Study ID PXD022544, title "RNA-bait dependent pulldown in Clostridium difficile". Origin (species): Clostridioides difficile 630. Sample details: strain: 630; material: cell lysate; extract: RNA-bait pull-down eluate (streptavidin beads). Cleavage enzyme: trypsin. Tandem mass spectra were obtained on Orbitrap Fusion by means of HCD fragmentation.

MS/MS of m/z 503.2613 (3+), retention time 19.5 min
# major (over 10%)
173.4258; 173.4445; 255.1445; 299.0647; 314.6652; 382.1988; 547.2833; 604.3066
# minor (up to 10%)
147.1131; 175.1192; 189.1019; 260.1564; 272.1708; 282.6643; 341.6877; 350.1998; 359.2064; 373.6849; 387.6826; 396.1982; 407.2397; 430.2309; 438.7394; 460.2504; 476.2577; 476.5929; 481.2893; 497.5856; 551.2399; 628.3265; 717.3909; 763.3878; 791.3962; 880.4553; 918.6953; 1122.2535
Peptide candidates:
  GTLIENYNDIVEK [90%]
Elemental formula: C66H106N16O24; Calculated monoisotopic mass: 1506.7566 Da; Error: +3.6 ppm; Intensity explained: 9%; Backbone bonds with an ion: 3 of 12; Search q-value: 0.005; Source protein: Homoserine kinase (thrB, Q185Q8); Residues: 224-236; Measured neutral mass: 1506.762 Da; Order not fixed by the main ion series: G1-N6, N8-E12
Matched peaks:
147.11	y_1
497.59	precursor-NH3^3
628.33	b_6
717.39	y_6
791.40	b_7
880.46	y_7